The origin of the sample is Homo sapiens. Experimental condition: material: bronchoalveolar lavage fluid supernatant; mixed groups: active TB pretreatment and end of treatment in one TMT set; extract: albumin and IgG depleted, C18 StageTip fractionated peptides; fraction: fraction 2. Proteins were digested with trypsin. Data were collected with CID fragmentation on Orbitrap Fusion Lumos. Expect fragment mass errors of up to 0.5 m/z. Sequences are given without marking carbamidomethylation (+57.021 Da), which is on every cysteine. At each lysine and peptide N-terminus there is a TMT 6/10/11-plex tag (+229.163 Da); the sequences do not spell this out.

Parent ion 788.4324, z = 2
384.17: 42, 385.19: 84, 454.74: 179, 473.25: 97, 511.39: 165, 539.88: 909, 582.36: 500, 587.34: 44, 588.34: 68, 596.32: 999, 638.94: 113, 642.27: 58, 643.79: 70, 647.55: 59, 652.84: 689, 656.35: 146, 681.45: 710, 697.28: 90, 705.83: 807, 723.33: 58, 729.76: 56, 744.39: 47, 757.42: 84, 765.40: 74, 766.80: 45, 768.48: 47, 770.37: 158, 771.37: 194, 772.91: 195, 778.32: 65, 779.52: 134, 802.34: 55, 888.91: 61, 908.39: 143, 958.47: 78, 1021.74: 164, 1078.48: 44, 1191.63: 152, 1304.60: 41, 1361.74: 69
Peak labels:
y4: 385.19
b2: 384.17
b4: 642.27
b5: 771.37
b6: 908.39
b6++: 454.74
b7++: 511.39
b8: 1078.48
b8++: 539.88
b9: 1191.63
b9++: 596.32
b10: 1304.60
b10++: 652.84
b11: 1361.74
b11++: 681.45
precursor-H2O++: 779.52
Best candidate: GPEEEHLGILGPV (almost certain, 99%)
Calculated monoisotopic mass: 1574.8507 Da | Precursor error: -0.3 ppm | Bond coverage: 9 of 12 | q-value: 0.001 | From protein: Ceruloplasmin (CP, P00450) | Position in protein: 440-452 | Organism: Homo sapiens | Measured neutral mass: 1574.850 Da | Residues the ladder does not order: G1-P2, P12-V13